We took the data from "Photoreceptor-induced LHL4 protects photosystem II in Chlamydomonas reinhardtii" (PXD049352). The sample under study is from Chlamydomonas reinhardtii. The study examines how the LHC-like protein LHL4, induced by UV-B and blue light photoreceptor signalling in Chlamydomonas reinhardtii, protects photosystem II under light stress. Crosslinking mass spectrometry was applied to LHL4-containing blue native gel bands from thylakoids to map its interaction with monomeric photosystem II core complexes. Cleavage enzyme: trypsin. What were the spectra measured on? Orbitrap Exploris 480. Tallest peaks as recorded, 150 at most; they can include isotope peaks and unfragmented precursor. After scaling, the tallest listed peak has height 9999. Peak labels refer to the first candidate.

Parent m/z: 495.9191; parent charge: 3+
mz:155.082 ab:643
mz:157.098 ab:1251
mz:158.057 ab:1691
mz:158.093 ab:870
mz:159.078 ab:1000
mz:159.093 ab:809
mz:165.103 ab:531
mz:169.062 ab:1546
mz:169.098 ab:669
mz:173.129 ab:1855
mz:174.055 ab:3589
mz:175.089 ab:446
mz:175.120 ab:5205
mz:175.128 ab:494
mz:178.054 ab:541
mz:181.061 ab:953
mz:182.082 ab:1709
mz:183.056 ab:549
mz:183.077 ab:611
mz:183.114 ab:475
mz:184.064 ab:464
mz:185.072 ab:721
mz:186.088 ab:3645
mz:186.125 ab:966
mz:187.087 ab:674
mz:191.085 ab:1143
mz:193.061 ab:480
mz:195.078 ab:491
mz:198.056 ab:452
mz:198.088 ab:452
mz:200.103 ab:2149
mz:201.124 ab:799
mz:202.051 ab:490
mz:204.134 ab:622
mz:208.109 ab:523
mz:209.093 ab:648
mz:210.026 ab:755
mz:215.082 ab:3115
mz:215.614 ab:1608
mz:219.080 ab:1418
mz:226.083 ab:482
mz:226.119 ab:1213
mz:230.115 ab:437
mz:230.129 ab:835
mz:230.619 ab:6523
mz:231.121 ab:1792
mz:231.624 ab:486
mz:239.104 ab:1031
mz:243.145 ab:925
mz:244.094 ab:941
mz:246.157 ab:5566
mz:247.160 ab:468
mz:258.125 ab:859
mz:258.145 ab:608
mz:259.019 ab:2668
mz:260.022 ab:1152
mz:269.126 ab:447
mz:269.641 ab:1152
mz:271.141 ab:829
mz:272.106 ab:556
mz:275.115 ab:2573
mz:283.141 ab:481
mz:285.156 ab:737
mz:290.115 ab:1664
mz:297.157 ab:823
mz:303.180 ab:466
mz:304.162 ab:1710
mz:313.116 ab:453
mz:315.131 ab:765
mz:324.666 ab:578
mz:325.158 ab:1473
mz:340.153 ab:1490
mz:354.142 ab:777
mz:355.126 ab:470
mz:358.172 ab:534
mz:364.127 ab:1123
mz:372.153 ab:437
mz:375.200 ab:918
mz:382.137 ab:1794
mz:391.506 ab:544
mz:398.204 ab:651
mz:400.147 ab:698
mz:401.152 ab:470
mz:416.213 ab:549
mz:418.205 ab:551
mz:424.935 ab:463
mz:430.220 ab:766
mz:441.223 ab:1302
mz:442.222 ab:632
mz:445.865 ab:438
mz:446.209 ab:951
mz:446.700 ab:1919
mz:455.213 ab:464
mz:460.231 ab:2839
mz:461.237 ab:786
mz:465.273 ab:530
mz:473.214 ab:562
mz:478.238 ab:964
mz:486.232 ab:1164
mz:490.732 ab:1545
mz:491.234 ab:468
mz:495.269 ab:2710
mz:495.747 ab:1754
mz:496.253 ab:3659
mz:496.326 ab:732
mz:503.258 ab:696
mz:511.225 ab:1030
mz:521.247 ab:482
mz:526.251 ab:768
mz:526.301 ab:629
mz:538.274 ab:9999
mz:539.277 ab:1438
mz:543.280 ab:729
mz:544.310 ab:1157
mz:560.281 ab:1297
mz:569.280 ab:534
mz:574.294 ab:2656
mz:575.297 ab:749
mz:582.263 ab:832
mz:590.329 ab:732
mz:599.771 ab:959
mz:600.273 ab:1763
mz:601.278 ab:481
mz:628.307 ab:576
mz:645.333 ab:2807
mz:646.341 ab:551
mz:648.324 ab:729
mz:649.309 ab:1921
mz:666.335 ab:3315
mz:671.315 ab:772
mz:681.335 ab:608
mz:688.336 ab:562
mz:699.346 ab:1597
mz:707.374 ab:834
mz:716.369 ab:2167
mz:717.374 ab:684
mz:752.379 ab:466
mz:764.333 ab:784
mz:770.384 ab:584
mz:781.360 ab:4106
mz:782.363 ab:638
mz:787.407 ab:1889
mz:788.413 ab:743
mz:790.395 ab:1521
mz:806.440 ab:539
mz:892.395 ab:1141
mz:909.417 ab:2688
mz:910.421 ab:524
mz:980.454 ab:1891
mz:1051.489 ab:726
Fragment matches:
375.200: y3
503.258: y4
574.294: y5
645.333: y6
716.369: y7
787.407: y8
200.103: b3
271.141: b4
600.273: b9
699.346: b10
770.384: b11
243.145: y2-H2O
358.172: y3-NH3
486.232: y4-NH3
628.307: y6-NH3
511.225: b8-H2O
582.263: b9-H2O
681.335: b10-H2O
575.297: y5 13C
601.278: b9 13C
646.341: y6 13C
717.374: y7 13C
788.413: y8 13C
Best hit: AAGAGGGSAVAAAAQNNK, 90%
Precursor error: +1.5 ppm; Measured neutral mass: 1484.735 Da; Order taken from the database: A1-G3, G5-A9, N16-K18